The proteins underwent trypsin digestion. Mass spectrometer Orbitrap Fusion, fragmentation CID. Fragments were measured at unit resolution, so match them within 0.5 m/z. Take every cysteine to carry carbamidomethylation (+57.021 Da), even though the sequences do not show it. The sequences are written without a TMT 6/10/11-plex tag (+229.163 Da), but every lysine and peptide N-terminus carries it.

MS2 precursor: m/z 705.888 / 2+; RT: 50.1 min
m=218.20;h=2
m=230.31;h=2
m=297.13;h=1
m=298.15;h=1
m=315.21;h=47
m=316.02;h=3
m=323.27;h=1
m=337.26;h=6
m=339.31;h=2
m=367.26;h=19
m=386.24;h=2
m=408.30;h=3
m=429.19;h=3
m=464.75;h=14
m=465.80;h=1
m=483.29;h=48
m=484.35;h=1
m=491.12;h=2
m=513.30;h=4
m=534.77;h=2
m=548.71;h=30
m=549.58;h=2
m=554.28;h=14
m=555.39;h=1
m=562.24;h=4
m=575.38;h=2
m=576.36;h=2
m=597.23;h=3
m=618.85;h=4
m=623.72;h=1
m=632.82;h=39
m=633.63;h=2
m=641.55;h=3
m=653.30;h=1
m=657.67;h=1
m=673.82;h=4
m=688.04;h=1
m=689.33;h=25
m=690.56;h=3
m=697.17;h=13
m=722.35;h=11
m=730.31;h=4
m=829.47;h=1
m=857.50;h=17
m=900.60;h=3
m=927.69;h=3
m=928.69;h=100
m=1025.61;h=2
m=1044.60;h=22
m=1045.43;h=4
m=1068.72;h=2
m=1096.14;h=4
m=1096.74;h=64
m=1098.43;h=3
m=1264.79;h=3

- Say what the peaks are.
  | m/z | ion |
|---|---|
| 218.20 | y2 |
| 315.21 | y3 |
| 386.24 | y4 |
| 483.29 | y5 |
| 554.28 | y6 |
| 722.35 | y8 |
| 1044.60 | y11 |
| 367.26 | b1 |
| 689.33 | b4 |
| 857.50 | b6 |
| 928.69 | b7 |
| 464.75 | b7++ |
| 1025.61 | b8 |
| 1096.74 | b9 |
| 548.71 | b9++ |
| 1264.79 | b11 |
| 632.82 | b11++ |
| 339.31 | a1 |
| 900.60 | a7 |
| 697.17 | precursor-H2O++ |
| 484.35 | y5 isotope |
| 555.39 | y6 isotope |
| 1045.43 | y11 isotope |

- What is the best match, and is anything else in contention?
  {"HPPQPAAPAPAQ": "99%"}

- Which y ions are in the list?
  y2, y3, y4, y5, y6, y8 and y11.

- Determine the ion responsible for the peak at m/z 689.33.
  At m/z 689.33: b4, corresponding to the first 4 residues (HPPQ), charge 1+.

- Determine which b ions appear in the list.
  b1, b4, b6, b7, b8, b9 and b11.